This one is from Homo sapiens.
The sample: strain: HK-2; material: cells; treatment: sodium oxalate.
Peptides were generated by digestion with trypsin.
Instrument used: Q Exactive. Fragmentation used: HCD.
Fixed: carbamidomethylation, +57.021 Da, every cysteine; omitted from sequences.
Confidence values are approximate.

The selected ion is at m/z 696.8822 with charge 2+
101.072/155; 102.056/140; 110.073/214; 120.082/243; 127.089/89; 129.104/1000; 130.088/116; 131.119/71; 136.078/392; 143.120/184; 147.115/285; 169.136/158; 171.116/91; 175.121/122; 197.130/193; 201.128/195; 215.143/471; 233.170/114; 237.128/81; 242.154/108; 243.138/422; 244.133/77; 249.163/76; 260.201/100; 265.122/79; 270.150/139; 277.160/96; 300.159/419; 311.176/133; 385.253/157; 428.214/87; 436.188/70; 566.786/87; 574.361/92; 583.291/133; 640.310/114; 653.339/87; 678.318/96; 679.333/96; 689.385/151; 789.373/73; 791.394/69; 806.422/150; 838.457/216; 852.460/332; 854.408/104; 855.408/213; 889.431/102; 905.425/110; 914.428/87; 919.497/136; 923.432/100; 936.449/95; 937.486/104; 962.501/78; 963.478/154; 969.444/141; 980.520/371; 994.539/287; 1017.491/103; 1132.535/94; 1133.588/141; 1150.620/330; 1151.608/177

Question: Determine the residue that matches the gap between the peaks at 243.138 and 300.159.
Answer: With a residue mass of 57.021, glycine (G) matches the gap of 57.021.

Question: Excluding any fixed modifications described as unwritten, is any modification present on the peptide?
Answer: The answer is no.

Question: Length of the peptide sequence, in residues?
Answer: Residues: 12.

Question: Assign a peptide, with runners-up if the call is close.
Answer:
1. LEGIQYDNSILK (firm)

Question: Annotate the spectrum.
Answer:
| m/z | ion |
|---|---|
| 101.072 | imm(Q) |
| 102.056 | imm(E) |
| 129.104 | y1-H2O |
| 130.088 | y1-NH3 |
| 136.078 | imm(Y) |
| 147.115 | y1 |
| 215.143 | a2 |
| 243.138 | b2 |
| 260.201 | y2 |
| 300.159 | b3 |
| 574.361 | y5 |
| 689.385 | y6 |
| 852.460 | y7 |
| 962.501 | y8-H2O |
| 980.520 | y8 |
| 1133.588 | y10-NH3 |
| 1150.620 | y10 |

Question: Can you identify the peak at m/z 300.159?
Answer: The peak at m/z 300.159 is b3: the first 3 residues (LEG), charge 1+.

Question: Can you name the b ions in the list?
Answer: b2 and b3.

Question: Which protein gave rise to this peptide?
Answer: Isoform 4 of Inhibitor of nuclear factor kappa-B kinase-interacting protein (IKBIP, Q70UQ0-4), residues 325 to 336.